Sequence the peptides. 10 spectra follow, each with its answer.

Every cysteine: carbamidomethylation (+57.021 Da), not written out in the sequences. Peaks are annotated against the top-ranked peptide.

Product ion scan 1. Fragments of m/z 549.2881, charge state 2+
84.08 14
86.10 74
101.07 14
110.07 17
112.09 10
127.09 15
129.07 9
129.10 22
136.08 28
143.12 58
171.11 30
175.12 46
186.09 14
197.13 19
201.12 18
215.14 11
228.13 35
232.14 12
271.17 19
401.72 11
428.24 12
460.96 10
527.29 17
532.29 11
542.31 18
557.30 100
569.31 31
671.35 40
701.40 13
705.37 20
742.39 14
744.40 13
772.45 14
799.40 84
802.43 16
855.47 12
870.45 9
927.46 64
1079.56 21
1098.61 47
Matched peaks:
y1 175.12
y2 232.14
y5 557.30
y6 671.35
y7 742.39
y8 799.40
y9 870.45
y10 927.46
b2 171.11
b3 228.13
a2 143.12
int(GA-CO) 101.07
int(GA) 129.07
int(AN) 186.09
Imm-L/I 86.10
Imm-R-NH3 112.09
Possible sequences:
1) GLGAGANPEVGR (confidence 99%)
Mods: none
Intensity explained: 59%
Protein match: Cell division protein FtsZ (ftsZ, P47204)
Taxon: Pseudomonas aeruginosa

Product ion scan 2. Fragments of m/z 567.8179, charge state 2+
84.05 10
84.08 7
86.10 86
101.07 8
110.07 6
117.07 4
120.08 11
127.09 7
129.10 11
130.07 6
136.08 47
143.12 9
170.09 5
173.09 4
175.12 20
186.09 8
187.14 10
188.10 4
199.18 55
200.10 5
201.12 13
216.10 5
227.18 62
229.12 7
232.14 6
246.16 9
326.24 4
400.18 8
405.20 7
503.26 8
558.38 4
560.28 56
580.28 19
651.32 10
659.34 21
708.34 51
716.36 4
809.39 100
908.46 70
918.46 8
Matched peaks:
y1 175.12
y2 232.14
y6 580.28
y7 651.32
y8 708.34
y9 809.39
y9²⁺ 405.20
y10 908.46
b2 227.18
b3 326.24
a2 199.18
int(GAG) 186.09
int(VT) 201.12
int(AGS) 216.10
Imm-L/I 86.10
Imm-F 120.08
Possible sequences:
1) ILVTGAGSGFGR (confidence 99%)
Mods: none
Intensity explained: 66%

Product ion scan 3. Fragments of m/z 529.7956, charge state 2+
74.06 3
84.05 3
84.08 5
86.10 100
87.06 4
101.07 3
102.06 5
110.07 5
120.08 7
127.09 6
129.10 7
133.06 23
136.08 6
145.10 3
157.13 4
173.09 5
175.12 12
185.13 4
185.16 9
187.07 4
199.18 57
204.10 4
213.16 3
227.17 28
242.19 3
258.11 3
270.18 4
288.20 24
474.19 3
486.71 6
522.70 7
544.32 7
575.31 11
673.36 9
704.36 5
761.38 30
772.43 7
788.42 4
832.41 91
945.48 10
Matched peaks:
y1 175.12
y2 288.20
y5 575.31
y6 704.36
y7 761.38
y8 832.41
b2 227.17
a2 199.18
int(TA-CO) 145.10
int(LA-CO) 157.13
int(TA) 173.09
int(LA) 185.13
int(GE) 187.07
int(AGE) 258.11
Imm-T 74.06
Imm-E-H2O 84.05
Imm-L/I 86.10
Imm-E 102.06
Possible sequences:
1) LLAGETADLR (confidence 99%)
Mods: none
Intensity explained: 74%
Protein match: Tryptophan--tRNA ligase (trpS, Q9HVX6)
Taxon: Pseudomonas aeruginosa

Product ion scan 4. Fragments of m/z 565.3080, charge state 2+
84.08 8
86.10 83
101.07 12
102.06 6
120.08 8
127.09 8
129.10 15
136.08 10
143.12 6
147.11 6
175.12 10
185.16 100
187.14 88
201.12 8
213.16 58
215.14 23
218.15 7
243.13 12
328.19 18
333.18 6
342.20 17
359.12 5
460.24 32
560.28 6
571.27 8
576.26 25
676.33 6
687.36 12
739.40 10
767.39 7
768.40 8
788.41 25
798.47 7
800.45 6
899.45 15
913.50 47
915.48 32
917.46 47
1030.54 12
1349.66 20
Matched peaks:
y2 218.15
y3 333.18
y5 576.26
y7 788.41
y8 917.46
y9 1030.54
b2 213.16
b3 342.20
y2-NH3 201.12
y8-H2O 899.45
a2 185.16
int(LE-CO) 215.14
int(LE) 243.13
int(LVD) 328.19
int(DQD) 359.12
Imm-K-NH3 84.08
Imm-L/I 86.10
Imm-Q 101.07
Imm-E 102.06
Possible sequences:
1) VLELVDQDKA (confidence 99%)
Mods: none
Intensity explained: 58%
Protein match: Glyoxalase (elbB, A0A233TGM3)
Taxon: Pseudomonas aeruginosa

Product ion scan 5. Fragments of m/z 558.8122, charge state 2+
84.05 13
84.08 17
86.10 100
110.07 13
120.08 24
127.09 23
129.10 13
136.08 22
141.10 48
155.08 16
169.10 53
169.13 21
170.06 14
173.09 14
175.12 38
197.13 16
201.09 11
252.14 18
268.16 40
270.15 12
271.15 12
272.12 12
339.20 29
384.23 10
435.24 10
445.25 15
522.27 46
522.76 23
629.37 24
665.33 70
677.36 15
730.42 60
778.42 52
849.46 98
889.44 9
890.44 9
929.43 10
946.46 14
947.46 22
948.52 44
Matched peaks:
y1 175.12
y6 665.33
y7 778.42
y8 849.46
y9 948.52
b2 169.10
b3 268.16
b4 339.20
a2 141.10
int(PV-CO) 169.13
int(PV) 197.13
Imm-Q-NH3 84.05
Imm-L/I 86.10
Imm-F 120.08
Possible sequences:
1) APVALGSQAFR (confidence 99%)
Mods: none
Intensity explained: 58%
Protein match: Type VI secretion system baseplate component TssK1 (tssK1, Q9I753)
Taxon: Pseudomonas aeruginosa

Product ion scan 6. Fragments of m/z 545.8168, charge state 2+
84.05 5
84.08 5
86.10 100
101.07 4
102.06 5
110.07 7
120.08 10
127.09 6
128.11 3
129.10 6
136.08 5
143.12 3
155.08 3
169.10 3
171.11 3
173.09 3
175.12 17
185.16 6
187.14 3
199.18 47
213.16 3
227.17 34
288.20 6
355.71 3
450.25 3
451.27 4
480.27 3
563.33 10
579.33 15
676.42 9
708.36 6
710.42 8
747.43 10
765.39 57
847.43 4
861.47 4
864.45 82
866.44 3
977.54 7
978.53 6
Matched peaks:
y1 175.12
y3 451.27
y4 579.33
y5 708.36
y6 765.39
y7 864.45
y8 977.54
b2 227.17
y7-NH3 847.43
y8-H2O²⁺ 480.27
a2 199.18
int(LV-CO) 185.16
int(LV) 213.16
Imm-E-H2O 84.05
Imm-L/I 86.10
Imm-Q 101.07
Imm-E 102.06
Imm-Y 136.08
Possible sequences:
1) ILVGEQIYR (confidence 98%)
Mods: none
Intensity explained: 78%
Protein match: Ribosomal RNA large subunit methyltransferase H (rlmH, Q9HX23)
Taxon: Pseudomonas aeruginosa

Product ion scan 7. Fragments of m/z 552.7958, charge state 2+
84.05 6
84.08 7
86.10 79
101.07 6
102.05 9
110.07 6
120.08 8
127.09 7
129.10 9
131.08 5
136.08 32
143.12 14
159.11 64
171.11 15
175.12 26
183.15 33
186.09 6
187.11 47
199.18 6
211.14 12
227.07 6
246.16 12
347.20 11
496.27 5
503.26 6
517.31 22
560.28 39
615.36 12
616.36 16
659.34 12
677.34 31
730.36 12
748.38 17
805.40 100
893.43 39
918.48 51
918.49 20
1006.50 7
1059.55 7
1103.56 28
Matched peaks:
y1 175.12
y3 347.20
y5 517.31
y6 677.34
y7 748.38
y8 805.40
y9 918.48
b2 187.11
y7-H2O 730.36
a2 159.11
int(LG-CO) 143.12
int(LG) 171.11
Imm-L/I 86.10
Possible sequences:
1) SVLGACGIATR (confidence 99%)
Mods: only the fixed ones
Intensity explained: 58%

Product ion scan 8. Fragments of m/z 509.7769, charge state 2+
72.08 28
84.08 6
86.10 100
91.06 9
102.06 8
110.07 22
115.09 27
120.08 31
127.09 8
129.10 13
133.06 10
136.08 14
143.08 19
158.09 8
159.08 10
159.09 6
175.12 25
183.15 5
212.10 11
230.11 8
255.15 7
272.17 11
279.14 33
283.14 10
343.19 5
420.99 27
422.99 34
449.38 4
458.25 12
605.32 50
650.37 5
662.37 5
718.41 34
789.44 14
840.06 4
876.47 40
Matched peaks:
y1 175.12
y2 272.17
y3 458.25
y4 605.32
y5 718.41
y6 789.44
y7 876.47
b2 143.08
b3 230.11
y1-NH3 158.09
y2-NH3 255.15
b3-H2O 212.10
b4-H2O 283.14
a2 115.09
int(AS) 159.08
Imm-L/I 86.10
Imm-F 120.08
Imm-W 159.09
Possible sequences:
1) AASALFWPR (confidence 99%)
Mods: none
Intensity explained: 64%

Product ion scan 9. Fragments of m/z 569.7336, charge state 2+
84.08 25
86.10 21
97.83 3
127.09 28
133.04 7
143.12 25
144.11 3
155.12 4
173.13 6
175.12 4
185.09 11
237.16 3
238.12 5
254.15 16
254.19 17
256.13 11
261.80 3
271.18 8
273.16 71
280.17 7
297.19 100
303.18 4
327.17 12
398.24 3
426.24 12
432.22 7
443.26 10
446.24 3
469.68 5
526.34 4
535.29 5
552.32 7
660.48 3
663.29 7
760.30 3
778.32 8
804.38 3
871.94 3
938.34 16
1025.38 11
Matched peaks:
y1 175.12
y2 303.18
y3 432.22
y5 663.29
y6 778.32
y7 938.34
y7²⁺ 469.68
y8 1025.38
y6-H2O 760.30
a2 173.13
Imm-L/I 86.10
Imm-C(cam) 133.04
Possible sequences:
1) LSCDCAEQR (confidence 99%)
Mods: only the fixed ones
Intensity explained: 20%
Protein match: Bis(5'-nucleosyl)-tetraphosphatase, symmetrical (apaH, Q9I5U7)
Taxon: Pseudomonas aeruginosa

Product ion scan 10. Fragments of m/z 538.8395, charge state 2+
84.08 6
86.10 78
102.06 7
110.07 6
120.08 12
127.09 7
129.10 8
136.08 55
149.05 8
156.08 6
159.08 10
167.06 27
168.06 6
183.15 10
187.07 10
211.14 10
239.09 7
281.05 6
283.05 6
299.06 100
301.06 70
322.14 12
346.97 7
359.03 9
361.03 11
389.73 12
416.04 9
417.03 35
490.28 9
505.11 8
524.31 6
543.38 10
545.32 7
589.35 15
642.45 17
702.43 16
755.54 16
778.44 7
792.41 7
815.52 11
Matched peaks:
y5 543.38
y6 642.45
y7 755.54
b2 159.08
b3 322.14
y1-H2O 129.10
Imm-K-NH3 84.08
Imm-L/I 86.10
Imm-Y 136.08
Possible sequences:
1) TGYLVIGILK (confidence 90%)
Mods: none
Intensity explained: 31%
Protein match: AAA+ ATPase ClpV1 (clpV1, Q9I742)
Taxon: Pseudomonas aeruginosa

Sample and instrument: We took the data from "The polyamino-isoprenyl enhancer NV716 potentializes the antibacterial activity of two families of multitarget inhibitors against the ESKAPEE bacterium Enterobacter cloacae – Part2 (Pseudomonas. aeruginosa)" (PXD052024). Organism: Pseudomonas aeruginosa BWHPSA046. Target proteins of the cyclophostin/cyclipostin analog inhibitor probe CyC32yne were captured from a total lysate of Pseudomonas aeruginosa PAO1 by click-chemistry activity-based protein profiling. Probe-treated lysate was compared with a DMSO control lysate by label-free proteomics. Lysate (1 mg/mL) incubated with CyC32yne 200 µM or DMSO overnight; click reaction with desthiobiotin-PEG3-azide; acetone precipitation; streptavidin enrichment; in-gel trypsin digestion; nanoLC-MS/MS on Q Exactive Plus (HCD). The peptides come from proteins digested with trypsin. Data acquired on Q Exactive Plus. Peaks come from MaxQuant's processed lists, in which most multiply charged fragments are given as 1+.